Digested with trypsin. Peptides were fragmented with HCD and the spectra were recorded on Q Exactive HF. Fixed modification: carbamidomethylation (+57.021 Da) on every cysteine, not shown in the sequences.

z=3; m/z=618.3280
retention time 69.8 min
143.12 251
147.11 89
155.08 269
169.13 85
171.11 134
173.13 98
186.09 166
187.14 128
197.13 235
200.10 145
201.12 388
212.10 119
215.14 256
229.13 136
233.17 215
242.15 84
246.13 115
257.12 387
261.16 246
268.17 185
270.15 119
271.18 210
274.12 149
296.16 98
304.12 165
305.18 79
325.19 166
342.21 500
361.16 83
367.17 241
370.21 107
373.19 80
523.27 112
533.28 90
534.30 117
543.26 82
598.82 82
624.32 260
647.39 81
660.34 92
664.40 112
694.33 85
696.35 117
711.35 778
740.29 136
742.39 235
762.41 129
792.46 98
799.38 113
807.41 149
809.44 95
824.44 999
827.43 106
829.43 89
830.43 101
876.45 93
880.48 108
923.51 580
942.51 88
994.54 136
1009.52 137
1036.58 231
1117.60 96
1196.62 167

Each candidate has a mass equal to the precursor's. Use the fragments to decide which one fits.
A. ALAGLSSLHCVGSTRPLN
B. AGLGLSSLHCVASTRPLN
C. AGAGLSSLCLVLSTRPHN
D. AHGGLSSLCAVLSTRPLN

The answer is AGAGLSSLCLVLSTRPHN, option C.

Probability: 99%
Fragment ions: 143.12 (internal GL-CO); 171.11 (internal GL); 173.13 (internal LS-CO); 186.09 (internal GAG); 200.10 (b3); 201.12 (internal LS); 229.13 (a4); 242.15 (internal AGL); 246.13 (internal LC-CO); 257.12 (b4); 274.12 (internal LC); 342.21 (a5); 361.16 (internal SLC); 367.17 (y3); 370.21 (b5); 373.19 (internal CLV); 523.27 (y4); 598.82 (y10 2+); 624.32 (y5); 694.33 (y6-NH3); 711.35 (y6); 742.39 (y13 2+); 799.38 (b9-H2O); 807.41 (y7-NH3); 824.44 (y7); 827.43 (y15 2+); 923.51 (y8); 1036.58 (y9); 1196.62 (y10)